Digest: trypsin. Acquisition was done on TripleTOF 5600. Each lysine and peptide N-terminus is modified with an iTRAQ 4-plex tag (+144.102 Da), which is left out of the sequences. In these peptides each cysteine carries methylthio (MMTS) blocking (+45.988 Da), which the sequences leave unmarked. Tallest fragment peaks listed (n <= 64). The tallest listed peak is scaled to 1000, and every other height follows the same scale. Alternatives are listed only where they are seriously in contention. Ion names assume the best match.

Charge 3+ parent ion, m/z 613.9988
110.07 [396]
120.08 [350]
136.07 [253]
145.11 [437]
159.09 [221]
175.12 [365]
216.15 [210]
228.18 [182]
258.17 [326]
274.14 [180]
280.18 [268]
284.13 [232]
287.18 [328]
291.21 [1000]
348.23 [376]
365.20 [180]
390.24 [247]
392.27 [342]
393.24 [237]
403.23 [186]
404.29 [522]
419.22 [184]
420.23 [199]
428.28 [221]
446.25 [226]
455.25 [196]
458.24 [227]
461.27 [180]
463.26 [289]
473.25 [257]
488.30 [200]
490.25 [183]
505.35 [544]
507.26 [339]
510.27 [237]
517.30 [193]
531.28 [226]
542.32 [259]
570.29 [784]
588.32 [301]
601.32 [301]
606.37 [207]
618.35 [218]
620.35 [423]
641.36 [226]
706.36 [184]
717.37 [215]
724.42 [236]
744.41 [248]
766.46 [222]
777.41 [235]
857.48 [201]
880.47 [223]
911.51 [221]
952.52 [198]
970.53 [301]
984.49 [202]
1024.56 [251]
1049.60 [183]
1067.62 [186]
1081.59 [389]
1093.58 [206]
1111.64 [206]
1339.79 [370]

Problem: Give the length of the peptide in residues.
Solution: 15 residues.

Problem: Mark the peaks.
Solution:
y1 +K: 291.21
y2 +L: 404.29
y4 +AM: 606.37
y8: 1024.56
y13++: 777.41
b6: 717.37
b9 +VPG: 970.53
y7-H2O++: 455.25
imm F: 120.08
imm Y: 136.07

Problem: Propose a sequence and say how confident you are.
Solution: AAPADFVPGYTAMLK 0.99

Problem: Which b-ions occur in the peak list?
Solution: b6 and b9.

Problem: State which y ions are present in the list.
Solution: y1, y2, y4, y8 and y13.